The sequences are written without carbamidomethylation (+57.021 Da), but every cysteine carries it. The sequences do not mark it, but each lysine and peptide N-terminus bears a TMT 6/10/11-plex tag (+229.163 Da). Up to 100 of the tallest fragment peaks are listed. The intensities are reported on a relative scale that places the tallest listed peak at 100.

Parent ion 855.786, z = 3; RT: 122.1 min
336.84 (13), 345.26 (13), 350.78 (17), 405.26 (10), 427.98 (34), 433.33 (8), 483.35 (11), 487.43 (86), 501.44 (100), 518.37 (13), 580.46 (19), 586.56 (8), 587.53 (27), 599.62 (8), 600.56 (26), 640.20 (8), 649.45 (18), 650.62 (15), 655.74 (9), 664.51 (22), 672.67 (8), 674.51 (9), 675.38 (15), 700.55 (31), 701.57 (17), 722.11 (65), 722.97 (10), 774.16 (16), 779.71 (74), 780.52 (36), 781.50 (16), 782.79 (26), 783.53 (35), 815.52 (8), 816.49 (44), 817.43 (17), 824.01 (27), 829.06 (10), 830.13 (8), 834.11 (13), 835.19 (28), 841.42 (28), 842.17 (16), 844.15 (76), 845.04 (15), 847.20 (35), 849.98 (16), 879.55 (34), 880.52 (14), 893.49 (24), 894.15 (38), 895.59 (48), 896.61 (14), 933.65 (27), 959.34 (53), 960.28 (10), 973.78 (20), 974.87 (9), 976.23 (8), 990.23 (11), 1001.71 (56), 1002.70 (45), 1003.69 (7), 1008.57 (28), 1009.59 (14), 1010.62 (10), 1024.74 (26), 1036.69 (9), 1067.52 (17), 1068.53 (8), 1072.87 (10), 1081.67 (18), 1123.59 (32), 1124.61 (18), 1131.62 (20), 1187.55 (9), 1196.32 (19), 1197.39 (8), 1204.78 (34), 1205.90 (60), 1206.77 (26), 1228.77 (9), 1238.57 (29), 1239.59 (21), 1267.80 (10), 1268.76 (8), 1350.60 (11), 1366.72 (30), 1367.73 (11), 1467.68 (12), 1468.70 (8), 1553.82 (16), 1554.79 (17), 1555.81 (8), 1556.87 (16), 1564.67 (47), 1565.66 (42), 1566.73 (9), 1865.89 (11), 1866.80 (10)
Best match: KLPGFPTQDDEVMMLTER
Certainty: very strong
Lower-ranked matches: nothing close
Mods: only the fixed ones | Monoisotopic mass: 2564.3384 Da | Bond coverage: 16 of 17 | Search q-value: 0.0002 | Neutral mass: 2564.336 Da | Order not shown by the fragments: P3-G4
Annotation: 405.26 y3, 518.37 y4, 649.45 y5, 879.55 y7, 1008.57 y8, 1123.59 y9, 1238.57 y10, 1366.72 y11, 1467.68 y12, 1564.67 y13, 782.79 y13++, 1865.89 y16, 933.65 y16++, 990.23 y17++, 587.53 b1, 700.55 b2, 350.78 b2++, 427.98 b4++, 1001.71 b5, 501.44 b5++, 600.56 b7++, 664.51 b8++, 722.11 b9++, 779.71 b10++, 844.15 b11++, 893.49 b12++, 959.34 b13++, 1024.74 b14++, 1131.62 b16++, 1196.32 b17++, 835.19 b11-H2O++, 672.67 a2, 849.98 p-H2O+++, 701.57 b2 isotope, 880.52 y7 isotope, 1002.70 b5 isotope, 1009.59 y8 isotope, 1124.61 y9 isotope, 1239.59 y10 isotope, 1367.73 y11 isotope, 1468.70 y12 isotope, 1565.66 y13 isotope, 1866.80 y16 isotope

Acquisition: Origin (species): Homo sapiens. Digestion of the proteins employed trypsin. For these measurements the instrument was Orbitrap Fusion Lumos and fragmentation was done by CID. Fragment m/z values are accurate only to about 0.5.